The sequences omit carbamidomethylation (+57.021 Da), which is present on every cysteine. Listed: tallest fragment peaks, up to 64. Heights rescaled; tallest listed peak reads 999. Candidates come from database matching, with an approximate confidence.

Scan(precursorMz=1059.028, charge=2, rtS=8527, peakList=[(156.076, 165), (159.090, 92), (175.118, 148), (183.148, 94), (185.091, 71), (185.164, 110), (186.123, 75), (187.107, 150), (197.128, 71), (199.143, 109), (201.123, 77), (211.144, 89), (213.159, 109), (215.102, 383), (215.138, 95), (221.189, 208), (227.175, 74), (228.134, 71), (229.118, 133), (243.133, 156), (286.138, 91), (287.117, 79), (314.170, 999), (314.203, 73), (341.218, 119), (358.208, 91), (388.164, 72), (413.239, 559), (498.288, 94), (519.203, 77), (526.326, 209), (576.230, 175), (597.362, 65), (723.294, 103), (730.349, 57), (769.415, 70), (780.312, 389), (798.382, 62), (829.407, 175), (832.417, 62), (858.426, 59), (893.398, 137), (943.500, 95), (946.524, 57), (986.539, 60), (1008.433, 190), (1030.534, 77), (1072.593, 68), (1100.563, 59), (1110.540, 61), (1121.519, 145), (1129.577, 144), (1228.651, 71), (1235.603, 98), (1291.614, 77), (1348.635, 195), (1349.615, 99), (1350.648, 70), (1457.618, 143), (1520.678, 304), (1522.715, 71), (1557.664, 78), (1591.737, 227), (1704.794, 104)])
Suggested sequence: DVVVIAGDGGLIDIGFGMTMH (0.99)
Modified residues: none
Molecular formula: C93H149N23O29S2
Bonds covered: 17 of 20
Species: Aquifex aeolicus
Matched peaks: 156.076 (y1), 185.164 (VI-CO internal), 187.107 (a2), 199.143 (VV internal), 201.123 (ID-CO internal), 213.159 (VI internal), 215.102 (b2), 227.175 (LI internal), 228.134 (GGL internal), 229.118 (ID internal), 286.138 (DIG internal), 287.117 (y2), 314.170 (b3), 341.218 (VIAG internal), 388.164 (y3), 413.239 (b4), 519.203 (y4), 526.326 (b5), 576.230 (y5), 597.362 (b6), 723.294 (y6), 769.415 (b8), 780.312 (y7), 893.398 (y8), 1008.433 (y9), 1121.519 (y10), 1291.614 (y12), 1348.635 (y13), 1520.678 (y15), 1591.737 (y16), 1704.794 (y17)

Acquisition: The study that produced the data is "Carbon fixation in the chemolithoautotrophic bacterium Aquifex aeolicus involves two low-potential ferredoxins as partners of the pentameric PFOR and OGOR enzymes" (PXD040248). This one is from Aquifex aeolicus. Recorded for this sample: strain: VF5; material: cells; medium: SME mineral medium with thiosulfate under H2/CO2; time: late exponential phase; extract: total protein extract (5% SDS), S-Trap digestion. The protease here was trypsin. Setup: Q Exactive, HCD.